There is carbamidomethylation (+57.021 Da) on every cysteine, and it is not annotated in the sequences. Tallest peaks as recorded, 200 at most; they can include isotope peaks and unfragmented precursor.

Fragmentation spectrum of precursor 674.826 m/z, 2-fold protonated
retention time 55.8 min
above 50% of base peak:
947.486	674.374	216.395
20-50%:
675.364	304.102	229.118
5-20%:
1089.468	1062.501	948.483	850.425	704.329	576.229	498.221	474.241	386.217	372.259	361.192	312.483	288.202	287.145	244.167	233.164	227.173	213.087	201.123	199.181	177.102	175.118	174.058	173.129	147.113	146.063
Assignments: 147.11 = y1, 244.17 = y2, 372.26 = y3, 850.43 = y7, 947.49 = y8, 474.24 = y8(2+), 1062.50 = y9, 174.06 = b1, 287.15 = b2, 146.06 = a1, 576.23 = internal-PDFTD, 704.33 = internal-PDFTDK, 948.48 = y8 M+1
Candidates, best first: {"[Acetyl]-MIDPDFTDKPK": "99%"}
Calculated monoisotopic mass: 1347.6381 Da
Share of listed intensity explained: 35%
Protein: Cullin-4B (CUL4B, A0AAA9SAN6)
Position in protein: 1-11
Organism: Bos taurus

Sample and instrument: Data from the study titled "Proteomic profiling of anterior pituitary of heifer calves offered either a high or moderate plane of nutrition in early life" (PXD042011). Derived from Bos taurus. Sample conditions: material: anterior pituitary; treatment: high plane of nutrition; time: 21 weeks of age. Protein digestion was performed with trypsin. Fragment spectra were generated by HCD and measured on Q Exactive HF.